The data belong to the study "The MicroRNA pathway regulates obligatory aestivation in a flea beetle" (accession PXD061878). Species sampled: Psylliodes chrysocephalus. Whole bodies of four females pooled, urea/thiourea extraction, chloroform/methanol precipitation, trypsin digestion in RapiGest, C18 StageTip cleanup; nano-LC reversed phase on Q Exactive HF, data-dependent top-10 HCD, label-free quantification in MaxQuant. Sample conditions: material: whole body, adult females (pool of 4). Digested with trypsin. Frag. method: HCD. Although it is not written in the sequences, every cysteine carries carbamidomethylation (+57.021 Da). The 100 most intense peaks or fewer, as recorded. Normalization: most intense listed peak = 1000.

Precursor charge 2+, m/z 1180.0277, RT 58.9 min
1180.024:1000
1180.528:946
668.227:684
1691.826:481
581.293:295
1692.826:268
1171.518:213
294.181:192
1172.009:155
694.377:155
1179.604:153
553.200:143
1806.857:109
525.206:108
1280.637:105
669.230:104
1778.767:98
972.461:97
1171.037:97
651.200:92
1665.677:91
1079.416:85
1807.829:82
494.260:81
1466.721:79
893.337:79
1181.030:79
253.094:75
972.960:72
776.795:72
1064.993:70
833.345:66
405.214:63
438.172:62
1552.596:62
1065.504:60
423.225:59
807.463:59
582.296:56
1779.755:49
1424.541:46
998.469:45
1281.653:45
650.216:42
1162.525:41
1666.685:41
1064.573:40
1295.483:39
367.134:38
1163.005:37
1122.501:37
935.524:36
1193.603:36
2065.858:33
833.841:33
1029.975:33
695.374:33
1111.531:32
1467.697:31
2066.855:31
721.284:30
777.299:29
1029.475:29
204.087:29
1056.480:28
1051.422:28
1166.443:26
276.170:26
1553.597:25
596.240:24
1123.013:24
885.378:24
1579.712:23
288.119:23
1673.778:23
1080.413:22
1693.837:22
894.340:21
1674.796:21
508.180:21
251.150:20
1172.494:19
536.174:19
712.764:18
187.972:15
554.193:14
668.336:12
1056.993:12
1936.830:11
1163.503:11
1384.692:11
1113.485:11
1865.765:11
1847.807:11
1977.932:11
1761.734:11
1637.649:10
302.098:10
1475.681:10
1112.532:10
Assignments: 253.094 HD internal, 276.170 y2-H2O, 288.119 SAE internal, 294.181 y2, 302.098 b3, 367.134 NHD internal, 405.214 y3-H2O, 423.225 y3, 438.172 DANH internal, 494.260 y4, 525.206 a5, 536.174 b5-NH3, 553.200 b5, 581.293 y5, 582.296 y5 iso1, 650.216 b6-H2O, 651.200 b6-NH3, 668.227 b6, 669.230 b6 iso1, 694.377 y6, 695.374 y6 iso1, 712.764 b12(2+), 776.795 b13(2+), 777.299 b13(2+) iso1, 807.463 y7, 833.345 b14(2+), 833.841 b14(2+) iso1, 893.337 b8, 894.340 b8 iso1, 935.524 y8, 972.461 y16(2+), 972.960 y16(2+) iso1, 1029.475 y17(2+), 1029.975 y17(2+) iso1, 1051.422 a9, 1056.480 y18-NH3(2+), 1064.573 y9, 1064.993 y18(2+), 1065.504 y18(2+) iso1, 1079.416 b9, 1080.413 b9 iso1, 1122.501 y19(2+), 1123.013 y19(2+) iso1, 1166.443 b10, 1171.037 prec-H2O(2+), 1171.518 prec-NH3(2+), 1180.024 prec(2+), 1180.528 prec(2+) iso1, 1181.030 prec(2+) iso2, 1193.603 y10, 1280.637 y11, 1295.483 b11, 1424.541 b12, 1466.721 y12, 1552.596 b13, 1553.597 b13 iso1, 1665.677 b14, 1666.685 b14 iso1, 1691.826 y14, 1692.826 y14 iso1, 1693.837 y14 iso2, 1761.734 b15-NH3, 1778.767 b15, 1779.755 b15 iso1, 1806.857 y15, 1847.807 b16-H2O, 1865.765 b16, 1936.830 b17, 2065.858 b18, 2066.855 b18 iso1
Peptide matches:
  DDANHDPQWSEEQIISAEFK - almost certain, 99%
Modified residues: none | Formula: C102H147N27O38 | Precursor mass error: +0.3 ppm | Intensity explained: 88% | Bond coverage: 17 of 19 | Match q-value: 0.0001 | Protein match: PurE domain-containing protein (PSYICH_LOCUS7516, A0A9P0GA29) | Protein's organism: Psylliodes chrysocephalus | Measured neutral mass: 2358.041 Da | Stretches of unproven order: P7-Q8, F19-K20